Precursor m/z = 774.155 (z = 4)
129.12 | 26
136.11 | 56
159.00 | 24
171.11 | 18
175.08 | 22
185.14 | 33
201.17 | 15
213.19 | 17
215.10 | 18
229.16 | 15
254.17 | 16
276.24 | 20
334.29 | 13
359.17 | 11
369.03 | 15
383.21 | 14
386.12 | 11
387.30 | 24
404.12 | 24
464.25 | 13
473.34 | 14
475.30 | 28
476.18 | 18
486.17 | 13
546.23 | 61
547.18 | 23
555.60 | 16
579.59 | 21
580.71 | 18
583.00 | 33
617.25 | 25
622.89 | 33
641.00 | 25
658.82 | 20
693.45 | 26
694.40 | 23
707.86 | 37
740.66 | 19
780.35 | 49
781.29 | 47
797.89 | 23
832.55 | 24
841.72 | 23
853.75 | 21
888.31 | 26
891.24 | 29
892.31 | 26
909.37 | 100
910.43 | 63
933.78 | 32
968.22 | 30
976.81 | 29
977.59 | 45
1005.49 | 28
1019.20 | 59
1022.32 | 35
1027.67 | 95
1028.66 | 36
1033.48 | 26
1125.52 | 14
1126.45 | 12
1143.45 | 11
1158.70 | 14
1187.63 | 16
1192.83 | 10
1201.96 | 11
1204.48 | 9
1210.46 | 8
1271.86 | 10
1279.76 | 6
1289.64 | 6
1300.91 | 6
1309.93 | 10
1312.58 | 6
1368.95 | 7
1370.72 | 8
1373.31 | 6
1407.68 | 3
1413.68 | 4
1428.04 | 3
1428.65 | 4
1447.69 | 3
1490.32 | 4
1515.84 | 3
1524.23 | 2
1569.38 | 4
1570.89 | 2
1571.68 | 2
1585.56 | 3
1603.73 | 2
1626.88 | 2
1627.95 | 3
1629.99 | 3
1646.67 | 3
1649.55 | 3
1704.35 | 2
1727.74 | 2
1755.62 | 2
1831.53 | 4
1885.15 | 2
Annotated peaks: 129.12: y1-H2O, 185.14: a2, 213.19: b2, 276.24: y2, 386.12: y3-H2O, 404.12: y3, 475.30: y4, 546.23: y5, 547.18: y5 isotope, 583.00: b5, 693.45: y6 or b6-H2O, 780.35: y7, 797.89: b13++, 832.55: b14-H2O++, 841.72: b14++, 909.37: y8, 910.43: y8 isotope, 1005.49: y9-NH3, 1022.32: y9, 1027.67: b18-H2O++, 1125.52: b9, 1126.45: b9 isotope, 1210.46: y11, 1309.93: b23++, 1312.58: y23++
Peptide: LVEQLKEERELLNSTTSTIESFAAQEK
Match probability: 99%
Elemental formula: C133H221N35O49
Calculated monoisotopic mass: 3092.5877 Da
Explained intensity: 41%
Bonds covered: 14 of 26
Residues whose order the peaks leave open: L1-V2, E3-Q4, K6-R9, E10-N13, S17-T18, S21-F22, E26-K27

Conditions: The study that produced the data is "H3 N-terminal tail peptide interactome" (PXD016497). The specimen is from Xenopus laevis. Conditions of this sample: material: egg extract; extract: biotinylated H3.3 N-terminal tail peptide pull-down, streptavidin beads. The enzyme used for digestion was trypsin. Measured on Orbitrap Fusion (HCD). Low-resolution MS/MS; allow 0.5 m/z on fragment masses.